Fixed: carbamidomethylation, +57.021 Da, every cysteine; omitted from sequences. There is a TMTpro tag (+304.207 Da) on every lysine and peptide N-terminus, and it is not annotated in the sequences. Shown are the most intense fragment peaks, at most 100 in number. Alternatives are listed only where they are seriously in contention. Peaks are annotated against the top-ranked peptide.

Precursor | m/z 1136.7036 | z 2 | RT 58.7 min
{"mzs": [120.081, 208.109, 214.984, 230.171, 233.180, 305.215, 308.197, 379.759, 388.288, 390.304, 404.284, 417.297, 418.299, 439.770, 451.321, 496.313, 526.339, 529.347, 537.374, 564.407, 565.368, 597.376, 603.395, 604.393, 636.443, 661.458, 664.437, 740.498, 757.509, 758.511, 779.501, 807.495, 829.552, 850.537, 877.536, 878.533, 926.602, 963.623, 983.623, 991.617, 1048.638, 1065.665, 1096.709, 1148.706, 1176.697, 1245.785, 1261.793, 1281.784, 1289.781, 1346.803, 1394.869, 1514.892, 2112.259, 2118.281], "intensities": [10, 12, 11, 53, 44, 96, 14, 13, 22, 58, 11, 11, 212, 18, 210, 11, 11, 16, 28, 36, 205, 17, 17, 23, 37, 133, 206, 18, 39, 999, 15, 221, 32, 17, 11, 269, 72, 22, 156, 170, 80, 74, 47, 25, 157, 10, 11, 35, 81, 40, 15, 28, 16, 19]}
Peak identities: 451.321 y1 | 564.407 y2 | 661.458 y3 | 758.511 y4 | 829.552 y5 | 926.602 y6 | 983.623 y7 | 1096.709 y8 | 1281.784 y10 | 1394.869 y11 | 418.299 b1 | 565.368 b2 | 664.437 b3 | 807.495 b4 | 878.533 b5 | 991.617 b6 | 1048.638 b7 | 1176.697 b8 | 1289.781 b9 | 1346.803 b10 | 1514.892 b12 | 740.498 y4-H2O | 390.304 a1 | 537.374 a2 | 636.443 a3 | 779.501 a4 | 850.537 a5 | 963.623 a6 | 1148.706 a8 | 1261.793 a9 | 308.197 internal PPL | 120.081 F immonium | 305.215 tag ion
Ranking:
1) LFVE[+14.0157]ALGQIGPAPPLK - 0.90
PTMs: methylation on E4; Chemical formula: C96[13C]14H180N20[15N]4O26; Error: +3.3 ppm; Cleavages seen: 15 of 15; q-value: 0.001; Taxon: Homo sapiens

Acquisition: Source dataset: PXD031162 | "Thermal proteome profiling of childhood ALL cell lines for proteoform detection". Sampled organism(s): Homo sapiens. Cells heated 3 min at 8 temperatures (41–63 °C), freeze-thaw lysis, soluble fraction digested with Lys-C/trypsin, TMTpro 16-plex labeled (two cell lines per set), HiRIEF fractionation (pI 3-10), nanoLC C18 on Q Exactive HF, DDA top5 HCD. Sample details: material: cells; health: childhood B cell precursor acute lymphoblastic leukemia; extract: soluble protein after heat treatment; fraction: 56. Proteolysis was carried out with trypsin. The instrument was Q Exactive HF, and the fragmentation method was HCD.